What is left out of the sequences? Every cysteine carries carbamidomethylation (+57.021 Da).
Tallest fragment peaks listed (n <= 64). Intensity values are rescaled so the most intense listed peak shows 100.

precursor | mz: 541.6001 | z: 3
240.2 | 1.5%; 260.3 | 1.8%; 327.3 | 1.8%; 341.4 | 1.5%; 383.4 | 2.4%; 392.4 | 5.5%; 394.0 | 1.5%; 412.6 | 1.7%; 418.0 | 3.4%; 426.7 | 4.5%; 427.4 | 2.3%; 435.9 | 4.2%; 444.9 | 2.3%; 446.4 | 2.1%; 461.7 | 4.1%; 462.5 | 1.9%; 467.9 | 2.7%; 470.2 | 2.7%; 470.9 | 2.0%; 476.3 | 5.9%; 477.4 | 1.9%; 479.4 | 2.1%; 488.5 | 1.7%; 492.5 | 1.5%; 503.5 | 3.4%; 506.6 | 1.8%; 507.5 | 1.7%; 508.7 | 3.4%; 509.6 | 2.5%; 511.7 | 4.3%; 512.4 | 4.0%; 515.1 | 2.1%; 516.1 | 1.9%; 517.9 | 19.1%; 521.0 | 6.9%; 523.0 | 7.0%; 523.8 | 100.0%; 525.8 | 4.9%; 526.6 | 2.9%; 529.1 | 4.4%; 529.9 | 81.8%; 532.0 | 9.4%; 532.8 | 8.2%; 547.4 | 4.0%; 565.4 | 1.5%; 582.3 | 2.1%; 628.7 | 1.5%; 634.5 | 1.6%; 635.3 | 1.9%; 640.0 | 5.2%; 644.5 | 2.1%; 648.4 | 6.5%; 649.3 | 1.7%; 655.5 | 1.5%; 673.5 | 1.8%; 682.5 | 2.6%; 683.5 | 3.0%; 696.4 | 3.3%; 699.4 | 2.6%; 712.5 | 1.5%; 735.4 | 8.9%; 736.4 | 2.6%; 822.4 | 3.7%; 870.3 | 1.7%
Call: EKSPGTNSSSTASELK, high, 99%
Calculated monoisotopic mass: 1621.7795 Da; Mass error: -0.6 ppm; Explained intensity: 35%; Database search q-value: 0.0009; Organism: Magallana gigas; Measured neutral mass: 1621.778 Da; Stretches of unproven order: E1-K2, P4-T6, N7-S8, S13-E14, L15-K16
Labelled peaks: 476.3 -> y4; 547.4 -> y5; 648.4 -> y6; 735.4 -> y7; 822.4 -> y8; 512.4 -> y10^2; 640.0 -> y13^2; 683.5 -> y14^2; 444.9 -> b9^2; 682.5 -> b14^2; 696.4 -> b7-18; 529.9 -> b11-18^2; 477.4 -> y4 iso1; 649.3 -> y6 iso1; 736.4 -> y7 iso1

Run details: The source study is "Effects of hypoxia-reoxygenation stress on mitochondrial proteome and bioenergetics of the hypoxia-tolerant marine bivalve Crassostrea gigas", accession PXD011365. The sample was obtained from Magallana gigas. Sample conditions: material: gill mitochondria; extract: phosphoprotein-enriched mitochondrial proteins. The protease used was trypsin. The fragment scans are low resolution (about ±0.5 m/z).